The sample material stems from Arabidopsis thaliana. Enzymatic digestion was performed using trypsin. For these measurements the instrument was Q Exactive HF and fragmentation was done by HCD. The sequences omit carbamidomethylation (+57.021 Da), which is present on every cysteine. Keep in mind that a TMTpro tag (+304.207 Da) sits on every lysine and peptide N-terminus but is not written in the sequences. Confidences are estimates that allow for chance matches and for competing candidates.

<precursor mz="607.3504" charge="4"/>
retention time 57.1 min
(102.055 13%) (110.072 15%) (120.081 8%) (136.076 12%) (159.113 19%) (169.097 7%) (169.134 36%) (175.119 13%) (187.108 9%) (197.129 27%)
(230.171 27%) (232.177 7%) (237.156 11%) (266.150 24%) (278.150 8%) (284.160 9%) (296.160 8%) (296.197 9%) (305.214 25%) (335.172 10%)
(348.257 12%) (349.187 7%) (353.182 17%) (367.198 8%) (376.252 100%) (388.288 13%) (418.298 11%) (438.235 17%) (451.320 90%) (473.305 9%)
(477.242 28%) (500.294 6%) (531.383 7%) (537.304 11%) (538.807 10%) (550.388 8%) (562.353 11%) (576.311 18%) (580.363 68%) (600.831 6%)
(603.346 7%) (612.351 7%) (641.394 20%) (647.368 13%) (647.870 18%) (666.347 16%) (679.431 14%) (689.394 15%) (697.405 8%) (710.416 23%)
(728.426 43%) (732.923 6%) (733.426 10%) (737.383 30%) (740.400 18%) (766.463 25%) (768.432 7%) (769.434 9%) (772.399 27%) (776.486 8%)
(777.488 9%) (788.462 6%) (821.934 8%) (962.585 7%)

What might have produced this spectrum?
#1 APPASPPTAAVEAPVSVEK - very strong

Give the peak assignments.
ion	m/z
immonium E	102.055
internal-PPA	266.150
internal-PPT-H2O	278.150
internal-PVS	284.160
internal-PPT	296.160
intact tag	305.214
a1+	348.257
internal-PPAS	353.182
internal-PPTA	367.198
b1+	376.252
internal-PPTAA	438.235
y1+	451.320
b2+	473.305
internal-PPTAAV	537.304
y2-H2O+	562.353
y2+	580.363
b4+	641.394
y3+	679.431
b5-H2O+	710.416
b5+	728.426
y4+	766.463
y6+	962.585
Looks chimeric with: M(ox)DKNSIDDVVLVGGSTR, charge 4, m/z 608.33; its peaks: y1+ 175.119, y5+ 477.242, y6+ 576.311, y7+ 689.394, y8+ 788.462